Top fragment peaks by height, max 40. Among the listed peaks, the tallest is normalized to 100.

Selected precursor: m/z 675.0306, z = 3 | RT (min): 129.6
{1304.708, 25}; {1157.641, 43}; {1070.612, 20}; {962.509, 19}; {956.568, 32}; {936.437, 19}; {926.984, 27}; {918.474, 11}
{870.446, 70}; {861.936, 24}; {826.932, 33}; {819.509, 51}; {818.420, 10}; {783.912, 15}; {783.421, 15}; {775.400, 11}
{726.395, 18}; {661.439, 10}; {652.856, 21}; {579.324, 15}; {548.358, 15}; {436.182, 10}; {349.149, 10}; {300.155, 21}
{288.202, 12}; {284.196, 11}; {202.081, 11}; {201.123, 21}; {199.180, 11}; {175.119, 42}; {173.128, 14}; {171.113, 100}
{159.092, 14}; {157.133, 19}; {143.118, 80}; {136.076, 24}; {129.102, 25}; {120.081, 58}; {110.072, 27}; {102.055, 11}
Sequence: VALSSNFFSNHGTLFIIR (0.99)
Calculated monoisotopic mass: 2022.0687 Da | Error: +0.6 ppm | Explained intensity: 85% | Bond coverage: 15 of 17 | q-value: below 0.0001 | Protein's organism: Mus musculus
Explained peaks:
110.07	H immonium
120.08	F immonium
143.12	a2
171.11	b2
173.13	internal LS-28
175.12	y1
201.12	internal LS
202.08	internal SN
284.20	b3
288.20	y2
349.15	internal SNF
436.18	internal SSNF
548.36	y4
579.32	y10^2
652.86	y11^2
661.44	y5
726.40	y12^2
783.42	y13^2
818.42	y14-17^2
819.51	y7
826.93	y14^2
861.94	y15-17^2
870.45	y15^2
918.47	y16-17^2
926.98	y16^2
936.44	b9-17
956.57	y8
962.51	y17^2
1070.61	y9
1157.64	y10
1304.71	y11

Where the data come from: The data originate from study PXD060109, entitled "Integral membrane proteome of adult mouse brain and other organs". Source species: Mus musculus. The sample: genotype: wild type; material: spleen; extract: integral membrane fraction (carbonate-extracted); time: adult. The protease used was trypsin.